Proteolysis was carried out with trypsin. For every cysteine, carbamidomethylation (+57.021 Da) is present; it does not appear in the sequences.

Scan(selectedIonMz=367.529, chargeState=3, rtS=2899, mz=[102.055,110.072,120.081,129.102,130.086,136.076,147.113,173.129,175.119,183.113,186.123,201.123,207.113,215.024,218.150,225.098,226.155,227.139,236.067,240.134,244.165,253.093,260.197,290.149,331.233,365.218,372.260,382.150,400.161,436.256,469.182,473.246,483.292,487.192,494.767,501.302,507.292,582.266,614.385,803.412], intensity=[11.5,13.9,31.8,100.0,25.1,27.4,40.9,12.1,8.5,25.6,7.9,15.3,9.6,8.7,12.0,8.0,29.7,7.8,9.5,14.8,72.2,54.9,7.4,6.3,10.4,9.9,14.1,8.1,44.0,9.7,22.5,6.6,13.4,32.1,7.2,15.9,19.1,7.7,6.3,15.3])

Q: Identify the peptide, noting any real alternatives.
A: DHFSLEKPK
Confidence: very strong

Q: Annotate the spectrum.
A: 102.055 is immonium E, 110.072 is immonium H, 120.081 is immonium F, 129.102 is y1-H2O, 130.086 is y1-NH3, 147.113 is y1, 173.129 is internal SL-CO, 183.113 is internal SL-H2O, 201.123 is internal SL, 225.098 is a2, 226.155 is y2-H2O, 227.139 is y2-NH3, 244.165 is y2, 253.093 is b2, 372.260 is y3, 382.150 is b3-H2O, 400.161 is b3, 469.182 is b4-H2O, 483.292 is y4-H2O, 487.192 is b4, 501.302 is y4, 582.266 is b5-H2O, 614.385 is y5

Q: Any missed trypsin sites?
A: None were missed.

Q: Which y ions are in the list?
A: y1, y2, y3, y4 and y5.